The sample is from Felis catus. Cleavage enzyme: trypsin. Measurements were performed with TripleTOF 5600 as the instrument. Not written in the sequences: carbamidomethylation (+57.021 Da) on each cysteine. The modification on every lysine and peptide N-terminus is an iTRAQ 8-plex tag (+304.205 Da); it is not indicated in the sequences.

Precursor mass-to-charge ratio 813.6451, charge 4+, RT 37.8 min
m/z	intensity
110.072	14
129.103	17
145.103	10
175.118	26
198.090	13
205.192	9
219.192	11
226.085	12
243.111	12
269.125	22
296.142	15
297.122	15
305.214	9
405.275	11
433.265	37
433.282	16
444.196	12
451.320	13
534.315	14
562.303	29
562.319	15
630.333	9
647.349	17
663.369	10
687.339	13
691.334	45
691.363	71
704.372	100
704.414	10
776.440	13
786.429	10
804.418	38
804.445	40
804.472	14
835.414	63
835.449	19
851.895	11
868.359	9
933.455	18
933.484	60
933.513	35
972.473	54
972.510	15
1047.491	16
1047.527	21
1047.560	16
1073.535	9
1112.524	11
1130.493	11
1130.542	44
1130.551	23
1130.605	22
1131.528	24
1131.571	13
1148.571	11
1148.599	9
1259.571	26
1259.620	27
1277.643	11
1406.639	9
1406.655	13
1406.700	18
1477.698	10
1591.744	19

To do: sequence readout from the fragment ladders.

The 4+ precursor at m/z 813.6451 corresponds to a neutral mass of 3250.551 Da.

y series, C-terminal residue first, counted from water plus a proton (19.018):
y1 175.118: +156.100 = R
y? 647.349: +472.231 = residues left unassigned
y? 704.372: +57.023 = G
y? 835.414: +131.042 = M
y? 972.473: +137.059 = H
y? 1073.535: +101.062 = T
y? 1130.542: +57.007 = G
y? 1259.571: +129.029 = E
y? 1406.655: +147.084 = F
y? 1477.698: +71.043 = A
y? 1591.744: +114.046 = a mass that would fit N, or G + G
From the final y ion to the full peptide (MH+): 1659.81 = residues left unassigned

Starting from a proton (1.007), the b series reads from the N-terminus:
b1 433.265: +432.258 = Q with the terminal +304.21
b2 562.319: +129.054 = E
b3 691.363: +129.044 = E
b4 804.445: +113.082 = L/I
b5 933.484: +129.039 = E
b6 1047.527: +114.043 = N
b7 1148.571: +101.044 = T

The complement of y 1591.744 lies 512.25 from b 1148.571: residues left unassigned

From these steps alone: QEELENT[512.25 Da][114.046 Da]AFEGTHMG[472.231 Da]R. Read L as L or I.

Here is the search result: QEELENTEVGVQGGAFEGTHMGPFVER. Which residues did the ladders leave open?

EVGVQ weighs 512.259, for the gap of 512.25.
GG weighs 114.043, for the gap of 114.046.
PFVE weighs 472.232, for the gap of 472.231.
Total: 3250.551 Da calculated, 3250.551 Da from the precursor.

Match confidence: 99%
Fragment annotation: y6 = 704.372, b3 = 691.363, y7 = 835.414, b5 = 933.484, y8 = 972.473, y10 = 1130.542, b4 = 804.445, b1 = 433.265, b8-H2O = 1259.620, y1 = 175.118, y11 = 1259.571, b7-NH3 = 1131.528, b7-H2O = 1130.551, b6 = 1047.527, y15 = 1591.744, y5 = 647.349, b2 = 562.319, a2 = 534.315, H immonium = 110.072, y6-NH3 = 687.339, y12 = 1406.655, int(QGG) = 243.111, y10-H2O = 1112.524, y16-NH3++ = 851.895, b7 = 1148.571, a1 = 405.275, b4-H2O = 786.429, y13 = 1477.698, a3 = 663.369, y5-NH3 = 630.333, y9 = 1073.535, tag ion = 305.214